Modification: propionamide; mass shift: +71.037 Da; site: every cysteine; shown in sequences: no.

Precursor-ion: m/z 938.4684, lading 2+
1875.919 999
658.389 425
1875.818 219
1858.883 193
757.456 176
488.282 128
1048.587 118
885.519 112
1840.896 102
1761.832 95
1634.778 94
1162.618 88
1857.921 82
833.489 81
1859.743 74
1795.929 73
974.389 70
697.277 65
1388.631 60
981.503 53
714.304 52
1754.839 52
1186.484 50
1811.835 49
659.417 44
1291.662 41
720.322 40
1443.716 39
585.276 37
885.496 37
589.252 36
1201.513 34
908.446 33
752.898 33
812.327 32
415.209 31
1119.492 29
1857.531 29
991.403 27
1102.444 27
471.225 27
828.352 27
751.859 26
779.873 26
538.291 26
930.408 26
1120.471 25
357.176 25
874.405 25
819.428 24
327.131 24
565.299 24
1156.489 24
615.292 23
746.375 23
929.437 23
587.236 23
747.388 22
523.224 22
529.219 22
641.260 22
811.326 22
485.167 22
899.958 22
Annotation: 488.28 [y4]; 658.39 [y6 +GL]; 757.46 [y7 +V]; 885.52 [y8 +Q]; 1048.59 [y9 +Y]; 1162.62 [y10 +N]; 1291.66 [y11 +E]; 1634.78 [y14 +DNN]; 357.18 [b3 +IQD]; 471.23 [b4 +N]; 714.30 [b6 +NE]; 828.35 [b7 +N]; 991.40 [b8 +Y]; 1388.63 [b12]; 751.86 [y13-NH3²⁺]; 697.28 [b6-NH3]; 811.33 [b7-NH3]; 974.39 [b8-NH3]; 1102.44 [b9-NH3]; 1201.51 [b10-NH3]; 1875.92 [precursor]
Candidates: {"IQDNNENYQVGLAELR": 0.99}
Modifications: none
Calculated mass: 1874.9123 Da
Error: +5.3 ppm
Intensity explained: 57%
Bond coverage: 10 of 15
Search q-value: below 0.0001
Precursor neutral mass: 1874.922 Da
Residues the ladder does not order: I1-Q2, G11-L12, A13-R16

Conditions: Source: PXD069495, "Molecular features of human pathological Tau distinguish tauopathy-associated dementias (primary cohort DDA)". The biological material was derived from Homo sapiens. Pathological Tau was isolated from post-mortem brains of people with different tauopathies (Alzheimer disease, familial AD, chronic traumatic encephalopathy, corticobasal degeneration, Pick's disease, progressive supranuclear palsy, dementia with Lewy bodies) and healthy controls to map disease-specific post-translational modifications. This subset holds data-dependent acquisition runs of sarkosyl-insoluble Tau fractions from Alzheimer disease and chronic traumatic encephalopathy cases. Recorded for this sample: material: cerebral cortex; clinical group: chronic traumatic encephalopathy; extract: sarkosyl-insoluble fraction. The digestion used trypsin. Spectra were acquired on timsTOF Pro.